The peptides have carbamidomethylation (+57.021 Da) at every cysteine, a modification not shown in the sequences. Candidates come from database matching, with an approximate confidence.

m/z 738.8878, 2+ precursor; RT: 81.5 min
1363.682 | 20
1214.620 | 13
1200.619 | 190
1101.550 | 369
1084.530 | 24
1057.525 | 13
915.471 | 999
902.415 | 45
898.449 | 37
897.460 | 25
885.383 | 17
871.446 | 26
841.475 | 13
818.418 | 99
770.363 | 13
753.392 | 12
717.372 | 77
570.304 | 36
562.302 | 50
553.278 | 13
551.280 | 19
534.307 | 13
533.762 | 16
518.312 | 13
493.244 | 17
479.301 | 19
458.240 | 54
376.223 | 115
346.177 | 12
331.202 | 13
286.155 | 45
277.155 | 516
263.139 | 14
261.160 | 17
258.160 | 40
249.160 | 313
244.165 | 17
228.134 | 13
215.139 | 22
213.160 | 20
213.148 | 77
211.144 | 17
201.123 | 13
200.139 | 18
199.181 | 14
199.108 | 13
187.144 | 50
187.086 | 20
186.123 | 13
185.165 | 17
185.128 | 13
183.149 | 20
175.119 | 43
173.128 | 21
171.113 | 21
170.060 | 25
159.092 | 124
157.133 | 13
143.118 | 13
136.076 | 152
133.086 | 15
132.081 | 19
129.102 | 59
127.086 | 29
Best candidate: LYVWPTFFTFR - high, 99%
Elemental formula: C77H101N15O15
Precursor error: +0.6 ppm
Share of listed intensity explained: 82%
Cleavages seen: 8 of 10
Protein: Membrane-bound acylglycerophosphatidylinositol O-acyltransferase frj (frj, Q9VMD5)
Location: 244-254
Observed mass: 1475.761 Da
Marked peaks: 175.119 (y1), 570.304 (y4), 717.372 (y5), 818.418 (y6), 915.471 (y7), 458.240 (y7²⁺), 1101.550 (y8), 551.280 (y8²⁺), 1200.619 (y9), 1363.682 (y10), 277.155 (b2), 376.223 (b3), 562.302 (b4), 553.278 (y4-NH3), 897.460 (y7-H2O), 898.449 (y7-NH3), 1084.530 (y8-NH3), 249.160 (a2), 534.307 (a4), 171.113 (int(PT-CO)), 199.108 (int(PT)), 258.160 (int(VW-CO)), 263.139 (int(YV)), 286.155 (int(VW)), 346.177 (int(PTF)), 493.244 (int(PTFF)), 136.076 (immonium Y), 159.092 (immonium W)

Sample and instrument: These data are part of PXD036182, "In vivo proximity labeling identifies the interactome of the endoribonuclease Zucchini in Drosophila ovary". Sample: Drosophila melanogaster. Conditions of this sample: material: ovary; genotype: transgenic Zucchini-TurboID; treatment: bait: Zucchini-TurboID; extract: streptavidin-enriched biotinylated peptides. The protease used was trypsin. The mass spectrometer used was Orbitrap Eclipse, with HCD as the fragmentation method.